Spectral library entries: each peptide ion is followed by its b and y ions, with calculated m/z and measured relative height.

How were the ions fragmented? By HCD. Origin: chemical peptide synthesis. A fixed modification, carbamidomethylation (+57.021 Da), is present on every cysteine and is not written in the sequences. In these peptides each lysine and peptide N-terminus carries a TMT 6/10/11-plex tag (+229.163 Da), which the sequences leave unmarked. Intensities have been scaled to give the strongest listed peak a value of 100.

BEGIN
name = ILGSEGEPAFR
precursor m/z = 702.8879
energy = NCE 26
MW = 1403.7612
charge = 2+
# m/z | norm. int. | assignment
175.1190 | 29 | y_1+
322.1874 | 2 | y_2+
343.2543 | 63 | b_1+
456.3383 | 30 | b_2+
490.2773 | 100 | y_4+
513.3598 | 8 | b_3+
600.3918 | 7 | b_4+
619.3198 | 2 | y_5+
676.3413 | 29 | y_6+
729.4344 | 28 | b_5+
786.4559 | 8 | b_6+
805.3839 | 4 | y_7+
892.4159 | 7 | y_8+
915.4985 | 100 | b_7+
949.4374 | 38 | y_9+
1062.5215 | 60 | y_10+
1083.5884 | 14 | b_9+
1230.6567 | 13 | b_10+
END

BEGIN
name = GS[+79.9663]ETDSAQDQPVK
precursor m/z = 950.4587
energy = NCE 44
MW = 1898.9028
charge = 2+
# m/z | norm. int. | assignment
287.1917 | 41 | b_1+
376.2757 | 100 | y_1+
454.1900 | 3 | b_2+
475.3441 | 14 | y_2+
572.3969 | 76 | y_3+
700.4555 | 11 | y_4+
799.3073 | 4 | b_5+
815.4824 | 4 | y_5+
1101.6101 | 2 | y_8+
END

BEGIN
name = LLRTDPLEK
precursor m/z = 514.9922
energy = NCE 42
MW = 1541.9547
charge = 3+
# m/z | norm. int. | assignment
253.1628 | 2 | y_2++
306.7234 | 8 | b_3++
343.2543 | 16 | b_1+
357.2472 | 5 | b_4++
358.2312 | 1 | y_4++
376.2757 | 17 | y_1+
414.7607 | 100 | b_5++
456.3383 | 7 | b_2+
505.3183 | 16 | y_2+
618.4024 | 6 | y_3+
715.4551 | 28 | y_4+
828.5141 | 3 | b_5+
END

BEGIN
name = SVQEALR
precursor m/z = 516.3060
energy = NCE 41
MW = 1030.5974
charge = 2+
# m/z | norm. int. | assignment
175.1190 | 100 | y_1+
288.2030 | 7 | y_2+
317.2022 | 23 | b_1+
359.2401 | 31 | y_3+
416.2707 | 32 | b_2+
488.2827 | 7 | y_4+
544.3292 | 50 | b_3+
616.3413 | 9 | y_5+
673.3718 | 98 | b_4+
715.4097 | 12 | y_6+
744.4089 | 63 | b_5+
END

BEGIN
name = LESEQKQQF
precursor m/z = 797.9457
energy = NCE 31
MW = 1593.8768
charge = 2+
# m/z | norm. int. | assignment
343.2543 | 20 | b_1+
472.2969 | 29 | b_2+
559.3289 | 6 | b_3+
587.3476 | 22 | b_6++
651.3769 | 65 | b_7++
688.3715 | 22 | b_4+
715.4062 | 100 | b_8++
779.4613 | 16 | y_4+
816.4301 | 15 | b_5+
907.5199 | 24 | y_5+
1036.5625 | 12 | y_6+
1123.5945 | 35 | y_7+
1173.6880 | 7 | b_6+
1252.6371 | 41 | y_8+
1301.7466 | 8 | b_7+
END

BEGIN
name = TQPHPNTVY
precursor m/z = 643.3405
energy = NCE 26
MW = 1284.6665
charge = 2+
# m/z | norm. int. | assignment
331.2179 | 1 | b_1+
347.1977 | 8 | b_4++
395.7241 | 2 | b_5++
452.7455 | 27 | b_6++
459.2765 | 11 | b_2+
503.2694 | 47 | b_7++
552.8036 | 57 | b_8++
556.3292 | 2 | b_3+
593.2930 | 31 | y_5+
693.3881 | 100 | b_4+
827.4046 | 4 | y_7+
904.4838 | 2 | b_6+
END

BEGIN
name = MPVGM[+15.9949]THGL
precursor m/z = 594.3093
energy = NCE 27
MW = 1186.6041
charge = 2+
# m/z | norm. int. | assignment
189.1234 | 3 | y_2+
326.1823 | 44 | y_3+
361.2107 | 42 | b_1+
427.2299 | 12 | y_4+
500.2513 | 100 | b_7++
528.7620 | 78 | b_8++
557.3318 | 10 | b_3+
614.3533 | 6 | b_4+
631.2868 | 8 | y_6+
761.3887 | 15 | b_5+
827.4080 | 25 | y_8+
862.4364 | 31 | b_6+
END

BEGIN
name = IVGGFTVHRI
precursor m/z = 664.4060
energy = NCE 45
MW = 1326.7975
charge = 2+
# m/z | norm. int. | assignment
288.2030 | 20 | y_2+
343.2543 | 100 | b_1+
425.2619 | 11 | y_3+
442.3227 | 33 | b_2+
499.3441 | 17 | b_3+
524.3303 | 6 | y_4+
556.3656 | 44 | b_4+
625.3780 | 4 | y_5+
703.4340 | 57 | b_5+
804.4817 | 57 | b_6+
829.4679 | 6 | y_7+
886.4894 | 12 | y_8+
903.5501 | 12 | b_7+
985.5578 | 27 | y_9+
1040.6090 | 5 | b_8+
END

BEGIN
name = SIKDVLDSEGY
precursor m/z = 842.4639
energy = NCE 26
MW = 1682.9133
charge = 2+
# m/z | norm. int. | assignment
182.0812 | 1 | y_1+
239.1026 | 2 | y_2+
317.2022 | 2 | b_1+
430.2863 | 2 | b_2+
501.3234 | 8 | b_5++
557.8654 | 14 | b_6++
570.2042 | 1 | y_5+
615.3789 | 100 | b_7++
658.8950 | 14 | b_8++
683.2883 | 1 | y_6+
723.4162 | 59 | b_9++
751.9269 | 32 | b_10++
782.3567 | 3 | y_7+
787.5442 | 2 | b_3+
902.5712 | 8 | b_4+
1001.6395 | 3 | b_5+
1114.7236 | 2 | b_6+
1229.7506 | 3 | b_7+
1254.6415 | 2 | y_9+
1316.7826 | 1 | b_8+
1367.7256 | 1 | y_10+
END

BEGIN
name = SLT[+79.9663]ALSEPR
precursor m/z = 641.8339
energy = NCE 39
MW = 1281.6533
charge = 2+
# m/z | norm. int. | assignment
175.1190 | 16 | y_1+
272.1717 | 100 | y_2+
317.2022 | 13 | b_1+
401.2143 | 1 | y_3+
430.2863 | 7 | b_2+
488.2463 | 4 | y_4+
672.3675 | 8 | y_6+
682.3374 | 1 | b_4+
END

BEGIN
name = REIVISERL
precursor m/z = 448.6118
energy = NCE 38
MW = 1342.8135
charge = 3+
# m/z | norm. int. | assignment
132.1019 | 20 | y_1+
193.6393 | 26 | b_1++
258.1606 | 47 | b_2++
288.2030 | 17 | y_2+
314.7026 | 12 | b_3++
364.2368 | 17 | b_4++
417.2456 | 4 | y_3+
420.7789 | 19 | b_5++
464.2949 | 21 | b_6++
504.2776 | 100 | y_4+
515.3139 | 14 | b_2+
528.8162 | 31 | b_7++
617.3617 | 46 | y_5+
628.3979 | 5 | b_3+
716.4301 | 28 | y_6+
727.4664 | 9 | b_4+
829.5142 | 9 | y_7+
958.5568 | 4 | y_8+
END

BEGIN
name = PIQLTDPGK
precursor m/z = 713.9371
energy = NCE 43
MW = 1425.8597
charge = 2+
# m/z | norm. int. | assignment
327.2230 | 5 | b_1+
376.2757 | 30 | y_1+
433.2972 | 10 | y_2+
440.3070 | 30 | b_2+
530.3500 | 100 | y_3+
568.3656 | 29 | b_3+
645.3769 | 3 | y_4+
681.4497 | 7 | b_4+
746.4246 | 2 | y_5+
782.4974 | 3 | b_5+
859.5087 | 2 | y_6+
897.5243 | 12 | b_6+
END

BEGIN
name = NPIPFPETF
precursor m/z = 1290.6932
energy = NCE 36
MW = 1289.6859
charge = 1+
# m/z | norm. int. | assignment
166.0863 | 3 | y_1+
267.1339 | 7 | y_2+
344.2131 | 100 | b_1+
396.1765 | 1 | y_3+
441.2659 | 89 | b_2+
493.2293 | 20 | y_4+
554.3500 | 59 | b_3+
640.2977 | 4 | y_5+
651.4027 | 3 | b_4+
737.3505 | 3 | y_6+
798.4711 | 5 | b_5+
END